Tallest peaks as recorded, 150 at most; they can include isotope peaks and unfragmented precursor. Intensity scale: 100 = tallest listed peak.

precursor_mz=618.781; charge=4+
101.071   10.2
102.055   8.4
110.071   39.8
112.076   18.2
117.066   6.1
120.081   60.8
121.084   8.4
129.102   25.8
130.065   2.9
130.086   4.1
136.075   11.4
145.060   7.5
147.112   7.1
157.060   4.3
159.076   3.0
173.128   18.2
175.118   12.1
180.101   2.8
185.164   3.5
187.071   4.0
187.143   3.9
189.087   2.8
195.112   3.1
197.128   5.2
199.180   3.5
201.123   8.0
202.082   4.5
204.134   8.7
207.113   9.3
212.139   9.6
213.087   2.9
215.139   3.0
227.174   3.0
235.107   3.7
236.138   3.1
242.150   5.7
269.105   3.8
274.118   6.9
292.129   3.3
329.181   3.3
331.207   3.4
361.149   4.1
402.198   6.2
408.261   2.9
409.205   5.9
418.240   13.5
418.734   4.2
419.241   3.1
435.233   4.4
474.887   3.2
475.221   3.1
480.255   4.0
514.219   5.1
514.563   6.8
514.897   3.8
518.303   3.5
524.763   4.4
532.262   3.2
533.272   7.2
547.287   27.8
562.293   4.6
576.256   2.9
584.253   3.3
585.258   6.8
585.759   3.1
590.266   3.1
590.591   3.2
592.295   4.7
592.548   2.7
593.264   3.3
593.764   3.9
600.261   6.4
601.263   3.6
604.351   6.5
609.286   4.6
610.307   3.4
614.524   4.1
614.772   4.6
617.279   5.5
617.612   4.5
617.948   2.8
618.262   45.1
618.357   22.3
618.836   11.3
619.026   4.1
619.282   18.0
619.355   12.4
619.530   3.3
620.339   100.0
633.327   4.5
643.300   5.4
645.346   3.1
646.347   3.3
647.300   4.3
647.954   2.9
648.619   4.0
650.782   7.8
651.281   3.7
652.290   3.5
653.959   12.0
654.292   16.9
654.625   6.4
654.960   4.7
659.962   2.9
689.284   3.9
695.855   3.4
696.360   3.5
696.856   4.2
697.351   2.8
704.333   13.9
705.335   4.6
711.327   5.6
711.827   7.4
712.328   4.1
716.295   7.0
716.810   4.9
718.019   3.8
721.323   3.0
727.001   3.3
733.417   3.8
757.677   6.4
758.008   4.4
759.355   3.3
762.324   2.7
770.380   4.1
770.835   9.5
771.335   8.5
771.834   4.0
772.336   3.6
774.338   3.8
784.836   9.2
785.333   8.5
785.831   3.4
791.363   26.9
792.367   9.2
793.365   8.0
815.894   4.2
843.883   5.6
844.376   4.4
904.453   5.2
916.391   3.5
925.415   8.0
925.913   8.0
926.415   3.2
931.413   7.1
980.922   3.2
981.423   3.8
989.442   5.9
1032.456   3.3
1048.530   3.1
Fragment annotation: 175.118 y1 | 331.207 y3 | 418.240 y4 | 533.272 y5 | 647.300 y6 | 704.333 y7 | 791.363 y8 | 904.453 y9 | 514.563 y14^3 | 757.677 y20^3 | 202.082 b2 | 689.284 b6 | 931.413 b8 | 1032.456 b9 | 585.258 b10^2 | 650.782 b11^2 | 716.295 b12^2 | 784.836 b13^2 | 590.266 b15^3 | 774.338 y8-NH3 | 643.300 y12-H2O^2 | 711.827 y13-H2O^2 | 576.256 b10-H2O^2 | 614.524 precursor-NH3^4 | 102.055 imm. E | 110.071 imm. H | 419.241 y4 M+1 | 514.897 y14^3 M+1 | 585.759 b10^2 M+1 | 614.772 precursor-NH3^4 M+1 | 651.281 b11^2 M+1 | 705.335 y7 M+1 | 712.328 y13-H2O^2 M+1 | 758.008 y20^3 M+1 | 785.333 b13^2 M+1 | 785.831 b13^2 M+2 | 792.367 y8 M+1 | 793.365 y8 M+2
Best match: SNSERDLETHMMHLSGNDSGVR - 0.99
Mods: none; Elemental formula: C97H158N34O38S2; Monoisotopic mass: 2471.0918 Da; Explained intensity: 25%; Bonds covered: 15 of 21; Taxon: Homo sapiens; Precursor neutral mass: 2471.095 Da; Residues the ladder does not order: S1-N2, S3-D6, L7-E8, G20-V21

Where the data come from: Source species: Homo sapiens. Experimental condition: material: ejaculated spermatozoa. The peptides come from proteins digested with trypsin. The experiment used HCD for fragmentation.